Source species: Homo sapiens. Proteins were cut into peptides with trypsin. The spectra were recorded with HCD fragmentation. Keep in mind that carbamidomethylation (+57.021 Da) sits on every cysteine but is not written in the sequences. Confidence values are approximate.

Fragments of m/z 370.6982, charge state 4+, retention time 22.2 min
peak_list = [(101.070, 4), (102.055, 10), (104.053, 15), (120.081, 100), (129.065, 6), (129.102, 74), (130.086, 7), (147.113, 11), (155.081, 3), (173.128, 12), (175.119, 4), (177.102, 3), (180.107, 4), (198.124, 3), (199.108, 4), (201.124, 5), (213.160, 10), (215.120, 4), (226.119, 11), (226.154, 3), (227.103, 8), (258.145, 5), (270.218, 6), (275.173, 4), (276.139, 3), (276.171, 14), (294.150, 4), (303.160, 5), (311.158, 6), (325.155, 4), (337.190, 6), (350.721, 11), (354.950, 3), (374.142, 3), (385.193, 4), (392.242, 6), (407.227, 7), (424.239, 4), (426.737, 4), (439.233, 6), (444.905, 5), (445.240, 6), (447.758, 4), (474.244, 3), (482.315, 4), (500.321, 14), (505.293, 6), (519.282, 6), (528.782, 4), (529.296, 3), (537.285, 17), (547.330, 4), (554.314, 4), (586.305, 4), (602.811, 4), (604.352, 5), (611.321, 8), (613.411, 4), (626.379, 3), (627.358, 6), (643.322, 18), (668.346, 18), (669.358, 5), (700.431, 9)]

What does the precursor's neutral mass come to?
The expression (m/z − 1.00728) × 4 evaluates to 1478.764 Da.

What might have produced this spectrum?
* FKMPEM(ox)SIKPQK | 0.95

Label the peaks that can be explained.
m/z 147.113: y1
m/z 275.173: y2
m/z 500.321: y4
m/z 613.411: y5
m/z 700.431: y6
m/z 350.721: y6(2+)
m/z 424.239: y7(2+)
m/z 537.285: y9(2+)
m/z 602.811: y10(2+)
m/z 444.905: y11(3+)
m/z 276.171: b2
m/z 129.102: y1-H2O
m/z 130.086: y1-NH3
m/z 258.145: y2-NH3
m/z 392.242: y7-CH4SO(2+)
m/z 528.782: y9-NH3(2+)
m/z 101.070: immonium Q
m/z 102.055: immonium E
m/z 104.053: immonium M
m/z 120.081: immonium F
m/z 445.240: y11(3+) isotope

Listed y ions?
y1, y2, y4, y5, y6, y7, y9, y10 and y11.

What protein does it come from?
Neuroblast differentiation-associated protein AHNAK (AHNAK, Q09666), residues 1439 to 1450.

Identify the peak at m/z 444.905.
The ion y11(3+) gives the peak at m/z 444.905; it corresponds to the last 11 residues (KMPEMSIKPQK), charge 3+.